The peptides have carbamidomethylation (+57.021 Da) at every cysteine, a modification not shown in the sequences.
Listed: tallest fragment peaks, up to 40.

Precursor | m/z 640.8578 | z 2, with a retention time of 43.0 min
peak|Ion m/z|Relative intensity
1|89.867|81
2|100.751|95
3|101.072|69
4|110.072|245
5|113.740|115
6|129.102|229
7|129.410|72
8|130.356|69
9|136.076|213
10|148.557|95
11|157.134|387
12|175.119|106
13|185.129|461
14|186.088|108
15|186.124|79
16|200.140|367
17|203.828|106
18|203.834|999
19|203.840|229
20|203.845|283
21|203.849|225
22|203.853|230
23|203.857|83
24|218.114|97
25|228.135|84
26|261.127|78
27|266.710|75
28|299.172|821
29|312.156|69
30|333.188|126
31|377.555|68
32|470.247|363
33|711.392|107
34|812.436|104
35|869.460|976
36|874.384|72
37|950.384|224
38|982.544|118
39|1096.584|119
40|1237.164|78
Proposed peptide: IANLGTLQHASR, 99%
PTMs: none
Explained intensity: 54%
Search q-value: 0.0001
Fragment annotation: y8 (869.460) | b3 (299.172) | b2 (185.129) | a2 (157.134) | internal NL-CO (200.140) | y4 (470.247) | imm H (110.072) | y3 (333.188) | y10 (1096.584) | y9 (982.544) | internal AN (186.088) | y6 (711.392) | y1 (175.119) | y7 (812.436) | internal NL (228.135) | imm Q (101.072)

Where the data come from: The sample was digested using trypsin. Mass spectrometer: Q Exactive.